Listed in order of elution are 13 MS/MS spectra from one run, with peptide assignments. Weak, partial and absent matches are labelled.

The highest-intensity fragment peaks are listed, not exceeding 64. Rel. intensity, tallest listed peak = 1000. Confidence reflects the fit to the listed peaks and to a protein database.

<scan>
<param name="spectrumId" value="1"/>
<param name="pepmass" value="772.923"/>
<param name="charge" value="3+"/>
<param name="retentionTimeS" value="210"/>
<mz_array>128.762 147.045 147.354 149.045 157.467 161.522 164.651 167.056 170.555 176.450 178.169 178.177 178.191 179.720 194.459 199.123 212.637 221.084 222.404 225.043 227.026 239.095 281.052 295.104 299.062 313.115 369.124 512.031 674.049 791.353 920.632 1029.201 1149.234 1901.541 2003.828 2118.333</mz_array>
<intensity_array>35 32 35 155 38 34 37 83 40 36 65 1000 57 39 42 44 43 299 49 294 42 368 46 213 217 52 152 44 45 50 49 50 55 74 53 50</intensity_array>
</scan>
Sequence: unassigned

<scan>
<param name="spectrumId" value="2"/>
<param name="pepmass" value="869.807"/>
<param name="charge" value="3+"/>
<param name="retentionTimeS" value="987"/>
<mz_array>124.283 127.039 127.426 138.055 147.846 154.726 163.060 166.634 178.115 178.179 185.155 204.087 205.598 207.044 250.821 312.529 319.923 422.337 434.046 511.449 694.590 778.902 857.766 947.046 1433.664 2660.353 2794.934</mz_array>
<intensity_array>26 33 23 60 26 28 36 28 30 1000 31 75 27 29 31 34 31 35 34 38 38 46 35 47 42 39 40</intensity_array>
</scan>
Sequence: unassigned

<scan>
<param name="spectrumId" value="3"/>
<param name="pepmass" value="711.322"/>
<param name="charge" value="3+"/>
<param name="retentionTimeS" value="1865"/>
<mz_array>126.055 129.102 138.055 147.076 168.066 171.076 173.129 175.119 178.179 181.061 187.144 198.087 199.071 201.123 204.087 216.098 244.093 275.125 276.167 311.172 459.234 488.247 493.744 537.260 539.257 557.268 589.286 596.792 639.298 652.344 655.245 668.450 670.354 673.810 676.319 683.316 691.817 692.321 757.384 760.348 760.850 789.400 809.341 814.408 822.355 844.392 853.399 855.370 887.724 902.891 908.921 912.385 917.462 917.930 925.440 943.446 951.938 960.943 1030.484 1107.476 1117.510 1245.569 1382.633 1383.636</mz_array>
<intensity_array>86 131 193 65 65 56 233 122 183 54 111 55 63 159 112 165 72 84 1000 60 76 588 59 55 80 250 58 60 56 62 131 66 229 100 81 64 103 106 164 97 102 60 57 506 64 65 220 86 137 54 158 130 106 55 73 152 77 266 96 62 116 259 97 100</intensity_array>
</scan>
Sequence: no confident match

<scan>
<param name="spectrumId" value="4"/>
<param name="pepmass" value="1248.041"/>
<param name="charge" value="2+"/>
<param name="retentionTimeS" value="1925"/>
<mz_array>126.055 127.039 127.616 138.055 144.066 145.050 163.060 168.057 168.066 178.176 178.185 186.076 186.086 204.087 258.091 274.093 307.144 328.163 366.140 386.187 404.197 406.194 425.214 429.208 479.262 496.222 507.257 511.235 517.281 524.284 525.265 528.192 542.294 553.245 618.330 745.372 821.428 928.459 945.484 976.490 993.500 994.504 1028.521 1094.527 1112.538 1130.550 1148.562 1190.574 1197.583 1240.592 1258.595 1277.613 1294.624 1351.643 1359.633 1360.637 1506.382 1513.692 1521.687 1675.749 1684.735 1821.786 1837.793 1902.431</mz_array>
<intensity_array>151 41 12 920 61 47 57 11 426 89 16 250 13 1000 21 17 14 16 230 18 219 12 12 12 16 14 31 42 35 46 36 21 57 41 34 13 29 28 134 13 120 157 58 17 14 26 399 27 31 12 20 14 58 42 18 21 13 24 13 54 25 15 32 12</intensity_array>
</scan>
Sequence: no reliable match

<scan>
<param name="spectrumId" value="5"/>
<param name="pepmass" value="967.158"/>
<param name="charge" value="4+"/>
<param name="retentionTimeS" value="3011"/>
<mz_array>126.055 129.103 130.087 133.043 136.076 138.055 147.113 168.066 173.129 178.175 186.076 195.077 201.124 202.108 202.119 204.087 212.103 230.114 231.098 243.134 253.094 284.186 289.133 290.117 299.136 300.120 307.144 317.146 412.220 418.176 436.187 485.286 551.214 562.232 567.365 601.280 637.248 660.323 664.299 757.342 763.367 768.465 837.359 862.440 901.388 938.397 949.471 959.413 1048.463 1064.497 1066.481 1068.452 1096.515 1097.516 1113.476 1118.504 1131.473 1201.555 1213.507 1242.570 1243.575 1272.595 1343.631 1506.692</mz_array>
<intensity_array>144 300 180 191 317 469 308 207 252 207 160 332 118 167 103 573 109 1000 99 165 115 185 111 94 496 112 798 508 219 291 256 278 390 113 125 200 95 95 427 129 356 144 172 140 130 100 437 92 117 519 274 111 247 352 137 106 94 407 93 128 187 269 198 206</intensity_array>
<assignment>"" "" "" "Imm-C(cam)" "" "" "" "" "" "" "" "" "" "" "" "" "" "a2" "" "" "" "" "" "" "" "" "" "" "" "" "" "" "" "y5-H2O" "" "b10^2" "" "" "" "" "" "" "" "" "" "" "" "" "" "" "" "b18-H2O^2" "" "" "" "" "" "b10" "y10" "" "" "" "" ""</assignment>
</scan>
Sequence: EQRQC[Carbamidomethyl]NNSAIC[Carbamidomethyl]PVHGTWDEWSPWSLC[Carbamidomethyl]SSTC[Carbamidomethyl]GR [25%]

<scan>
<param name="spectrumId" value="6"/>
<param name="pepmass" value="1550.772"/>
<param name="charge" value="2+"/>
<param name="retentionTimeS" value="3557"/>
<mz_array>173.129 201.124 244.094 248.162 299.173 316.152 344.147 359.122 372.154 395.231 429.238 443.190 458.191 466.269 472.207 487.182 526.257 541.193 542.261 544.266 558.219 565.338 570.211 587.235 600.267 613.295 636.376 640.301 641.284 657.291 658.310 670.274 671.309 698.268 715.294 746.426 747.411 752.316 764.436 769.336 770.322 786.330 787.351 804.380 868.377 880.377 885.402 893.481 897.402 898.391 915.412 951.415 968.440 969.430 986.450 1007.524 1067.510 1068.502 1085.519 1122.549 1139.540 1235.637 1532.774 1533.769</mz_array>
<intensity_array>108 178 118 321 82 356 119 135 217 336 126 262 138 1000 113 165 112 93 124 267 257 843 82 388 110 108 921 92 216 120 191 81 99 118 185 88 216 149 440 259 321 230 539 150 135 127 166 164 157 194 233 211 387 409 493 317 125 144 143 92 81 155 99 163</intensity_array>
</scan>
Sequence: unassigned

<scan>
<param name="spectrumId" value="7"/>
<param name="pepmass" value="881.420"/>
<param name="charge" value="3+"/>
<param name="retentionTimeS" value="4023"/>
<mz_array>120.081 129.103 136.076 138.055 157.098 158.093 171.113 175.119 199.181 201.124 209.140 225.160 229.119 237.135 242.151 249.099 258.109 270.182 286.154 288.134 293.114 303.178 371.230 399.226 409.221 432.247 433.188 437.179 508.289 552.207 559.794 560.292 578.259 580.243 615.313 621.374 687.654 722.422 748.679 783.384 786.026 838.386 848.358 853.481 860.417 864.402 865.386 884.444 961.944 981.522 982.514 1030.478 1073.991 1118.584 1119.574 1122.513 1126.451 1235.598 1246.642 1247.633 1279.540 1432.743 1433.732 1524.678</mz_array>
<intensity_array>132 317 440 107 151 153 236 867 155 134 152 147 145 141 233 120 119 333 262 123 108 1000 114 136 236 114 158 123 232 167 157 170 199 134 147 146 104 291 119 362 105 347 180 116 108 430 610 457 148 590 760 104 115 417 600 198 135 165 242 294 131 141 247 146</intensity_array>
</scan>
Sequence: not identified

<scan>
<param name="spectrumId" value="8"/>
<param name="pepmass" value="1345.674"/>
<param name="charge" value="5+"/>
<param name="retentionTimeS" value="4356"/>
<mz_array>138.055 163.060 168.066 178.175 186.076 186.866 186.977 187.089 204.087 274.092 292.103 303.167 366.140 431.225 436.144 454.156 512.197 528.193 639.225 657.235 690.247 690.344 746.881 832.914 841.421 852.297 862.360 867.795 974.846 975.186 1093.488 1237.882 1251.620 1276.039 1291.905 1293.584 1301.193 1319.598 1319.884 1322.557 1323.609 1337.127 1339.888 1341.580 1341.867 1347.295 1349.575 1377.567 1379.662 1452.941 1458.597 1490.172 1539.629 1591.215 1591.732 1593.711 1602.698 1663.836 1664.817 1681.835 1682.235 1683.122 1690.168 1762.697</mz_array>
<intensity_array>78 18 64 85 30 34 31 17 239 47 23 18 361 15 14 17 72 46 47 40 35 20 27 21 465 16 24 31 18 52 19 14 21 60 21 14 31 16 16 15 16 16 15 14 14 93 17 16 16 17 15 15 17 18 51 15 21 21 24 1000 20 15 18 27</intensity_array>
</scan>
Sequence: no confident match

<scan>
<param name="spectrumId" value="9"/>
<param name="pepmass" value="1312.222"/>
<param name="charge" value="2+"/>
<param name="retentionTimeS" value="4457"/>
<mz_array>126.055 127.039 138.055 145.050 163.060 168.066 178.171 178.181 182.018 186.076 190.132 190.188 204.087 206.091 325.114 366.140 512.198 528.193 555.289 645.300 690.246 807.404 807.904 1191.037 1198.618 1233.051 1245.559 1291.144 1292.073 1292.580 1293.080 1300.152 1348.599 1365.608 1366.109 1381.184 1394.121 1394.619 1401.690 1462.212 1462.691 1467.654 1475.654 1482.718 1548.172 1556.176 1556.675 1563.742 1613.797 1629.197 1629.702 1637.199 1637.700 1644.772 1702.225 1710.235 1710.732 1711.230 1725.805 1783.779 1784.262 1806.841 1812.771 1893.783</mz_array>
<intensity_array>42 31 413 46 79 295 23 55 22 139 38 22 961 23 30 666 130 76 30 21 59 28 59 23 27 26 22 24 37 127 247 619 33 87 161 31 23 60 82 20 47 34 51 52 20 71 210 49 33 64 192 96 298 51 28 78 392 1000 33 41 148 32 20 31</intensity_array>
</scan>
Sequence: no reliable match

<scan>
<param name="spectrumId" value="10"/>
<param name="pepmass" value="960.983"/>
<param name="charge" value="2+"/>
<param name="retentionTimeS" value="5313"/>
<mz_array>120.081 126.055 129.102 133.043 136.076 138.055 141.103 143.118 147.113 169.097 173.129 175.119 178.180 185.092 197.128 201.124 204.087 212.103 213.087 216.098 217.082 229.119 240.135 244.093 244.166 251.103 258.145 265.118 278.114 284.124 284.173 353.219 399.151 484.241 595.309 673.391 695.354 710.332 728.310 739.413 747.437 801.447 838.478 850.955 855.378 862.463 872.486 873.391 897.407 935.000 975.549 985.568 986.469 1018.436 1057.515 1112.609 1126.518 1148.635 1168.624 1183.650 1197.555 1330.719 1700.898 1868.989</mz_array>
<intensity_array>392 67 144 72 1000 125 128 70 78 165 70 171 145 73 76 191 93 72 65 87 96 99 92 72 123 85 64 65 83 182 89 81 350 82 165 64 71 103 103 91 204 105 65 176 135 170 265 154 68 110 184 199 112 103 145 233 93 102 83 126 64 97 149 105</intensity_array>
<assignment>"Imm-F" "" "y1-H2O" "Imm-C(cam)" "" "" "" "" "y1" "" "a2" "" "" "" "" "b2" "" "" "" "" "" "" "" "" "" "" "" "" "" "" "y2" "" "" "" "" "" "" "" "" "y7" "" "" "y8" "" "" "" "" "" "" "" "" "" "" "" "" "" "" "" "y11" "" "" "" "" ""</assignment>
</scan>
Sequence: ISFEEFC[Carbamidomethyl]AVVGGLDIHK [90%]
Likely co-fragmented peptide: KGSITSVQAIYVPADDLTDPAPATTFAHLDATTVLSR (4+, m/z 961.51): 175.119 y1, 673.391 b7, 747.437 y7, 801.447 b8, 862.463 y8, 872.486 b9, 975.549 y9, 985.568 b10, 1112.609 y10, 1148.635 b11, 1183.650 y11, 1330.719 y12, 1700.898 y16, 1868.989 y18

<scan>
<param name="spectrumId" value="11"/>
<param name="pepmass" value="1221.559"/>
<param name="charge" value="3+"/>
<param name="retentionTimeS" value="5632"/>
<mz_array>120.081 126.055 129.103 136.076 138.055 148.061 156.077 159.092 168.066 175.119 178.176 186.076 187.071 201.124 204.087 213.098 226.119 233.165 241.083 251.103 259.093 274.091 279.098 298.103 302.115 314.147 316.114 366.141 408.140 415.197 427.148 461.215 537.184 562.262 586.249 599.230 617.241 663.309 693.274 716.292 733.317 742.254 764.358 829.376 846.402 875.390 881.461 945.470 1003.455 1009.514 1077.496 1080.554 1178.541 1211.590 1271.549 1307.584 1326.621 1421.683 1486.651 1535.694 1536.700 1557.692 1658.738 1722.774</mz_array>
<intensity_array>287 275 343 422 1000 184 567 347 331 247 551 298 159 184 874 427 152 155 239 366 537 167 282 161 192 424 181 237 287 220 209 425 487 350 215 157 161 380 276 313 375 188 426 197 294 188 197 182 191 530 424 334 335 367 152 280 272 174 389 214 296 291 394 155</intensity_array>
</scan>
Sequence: unidentified

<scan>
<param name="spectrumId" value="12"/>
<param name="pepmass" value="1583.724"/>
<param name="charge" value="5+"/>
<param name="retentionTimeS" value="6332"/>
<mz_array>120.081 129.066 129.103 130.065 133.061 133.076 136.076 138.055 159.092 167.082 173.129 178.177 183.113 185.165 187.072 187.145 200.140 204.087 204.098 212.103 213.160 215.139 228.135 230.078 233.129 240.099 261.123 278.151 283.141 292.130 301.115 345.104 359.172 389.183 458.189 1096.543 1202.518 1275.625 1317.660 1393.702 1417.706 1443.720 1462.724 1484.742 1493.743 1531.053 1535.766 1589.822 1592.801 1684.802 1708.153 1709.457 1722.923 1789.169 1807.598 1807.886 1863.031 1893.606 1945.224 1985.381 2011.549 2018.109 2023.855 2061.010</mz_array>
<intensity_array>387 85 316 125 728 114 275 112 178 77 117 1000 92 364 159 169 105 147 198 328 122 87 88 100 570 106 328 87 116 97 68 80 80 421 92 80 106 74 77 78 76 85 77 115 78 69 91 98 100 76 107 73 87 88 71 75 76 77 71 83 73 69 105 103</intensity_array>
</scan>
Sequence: no confident match

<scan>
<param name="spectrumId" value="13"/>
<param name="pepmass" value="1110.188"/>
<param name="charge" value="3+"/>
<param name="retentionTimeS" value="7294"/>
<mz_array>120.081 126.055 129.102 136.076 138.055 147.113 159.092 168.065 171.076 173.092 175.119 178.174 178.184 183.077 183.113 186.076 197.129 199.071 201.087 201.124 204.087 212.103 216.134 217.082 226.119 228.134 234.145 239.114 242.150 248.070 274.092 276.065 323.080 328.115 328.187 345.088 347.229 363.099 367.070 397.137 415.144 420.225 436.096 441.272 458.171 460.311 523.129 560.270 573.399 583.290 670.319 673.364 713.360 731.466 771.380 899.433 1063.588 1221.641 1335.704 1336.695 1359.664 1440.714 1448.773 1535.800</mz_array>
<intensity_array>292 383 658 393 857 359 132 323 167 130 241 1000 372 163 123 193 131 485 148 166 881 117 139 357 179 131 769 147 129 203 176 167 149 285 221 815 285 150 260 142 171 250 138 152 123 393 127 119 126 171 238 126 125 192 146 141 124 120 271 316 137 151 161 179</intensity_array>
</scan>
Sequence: unidentified
Some peaks fit a peptide that may have been co-isolated: ESESC[Carbamidomethyl]DC[Carbamidomethyl]LQGFQLTHSLGGGTGSGMGTLLISK (3+, m/z 1109.85): 147.113 y1, 217.082 b2, 234.145 y2, 347.229 y3, 460.311 y4, 573.399 y5, 731.466 y7, 1063.588 y11, 1448.773 y16, 1535.800 y17

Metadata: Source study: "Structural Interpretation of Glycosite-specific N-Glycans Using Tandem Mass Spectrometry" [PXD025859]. Sample details: organism: Mus musculus; material: brain; treatment: hexosaminidase. Digestion protease: trypsin. The mass spectrometer used was Orbitrap Fusion Lumos, with HCD as the fragmentation method.